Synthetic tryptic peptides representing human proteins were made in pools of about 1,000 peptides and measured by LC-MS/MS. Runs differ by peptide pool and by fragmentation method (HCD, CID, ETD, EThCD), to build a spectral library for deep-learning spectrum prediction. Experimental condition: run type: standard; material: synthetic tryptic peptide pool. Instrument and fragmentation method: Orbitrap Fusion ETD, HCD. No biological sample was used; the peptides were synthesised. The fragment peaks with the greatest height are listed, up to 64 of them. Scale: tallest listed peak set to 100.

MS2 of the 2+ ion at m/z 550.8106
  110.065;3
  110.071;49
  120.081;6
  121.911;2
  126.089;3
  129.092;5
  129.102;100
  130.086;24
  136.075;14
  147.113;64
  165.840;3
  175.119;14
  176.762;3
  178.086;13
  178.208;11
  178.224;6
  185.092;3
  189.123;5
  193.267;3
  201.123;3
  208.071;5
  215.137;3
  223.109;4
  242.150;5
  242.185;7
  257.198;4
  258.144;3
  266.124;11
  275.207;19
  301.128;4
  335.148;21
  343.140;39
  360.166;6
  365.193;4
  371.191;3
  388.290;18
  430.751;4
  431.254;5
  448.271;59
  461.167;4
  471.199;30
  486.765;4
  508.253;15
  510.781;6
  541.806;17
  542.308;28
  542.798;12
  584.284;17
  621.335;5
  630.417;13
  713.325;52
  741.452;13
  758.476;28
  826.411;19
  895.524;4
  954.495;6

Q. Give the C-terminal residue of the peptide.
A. K = lysine.

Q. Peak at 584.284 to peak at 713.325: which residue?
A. Observed 129.041, residue mass 129.043, matched to glutamate (E).

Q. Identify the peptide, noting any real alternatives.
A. [Acetyl]-YHQLEIKK (fairly confident)

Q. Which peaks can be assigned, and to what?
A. 147.113 = y1 | 275.207 = y2 | 388.290 = y3 | 630.417 = y5 | 758.476 = y6 | 895.524 = y7 | 448.271 = y7++ | 343.140 = b2 | 471.199 = b3 | 584.284 = b4 | 713.325 = b5 | 826.411 = b6 | 954.495 = b7 | 129.102 = y1-H2O | 130.086 = y1-NH3 | 257.198 = y2-H2O | 741.452 = y6-NH3 | 178.086 = a1 | 541.806 = parent-H2O++ | 242.150 = internal-QL | 242.185 = internal-IK | 266.124 = internal-HQ | 371.191 = internal-QLE | 508.253 = internal-HQLE | 110.071 = immonium H | 136.075 = immonium Y

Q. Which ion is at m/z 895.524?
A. At m/z 895.524: y7, corresponding to the last 7 residues (HQLEIKK), charge 1+.

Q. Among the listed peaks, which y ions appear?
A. y1, y2, y3, y5, y6 and y7.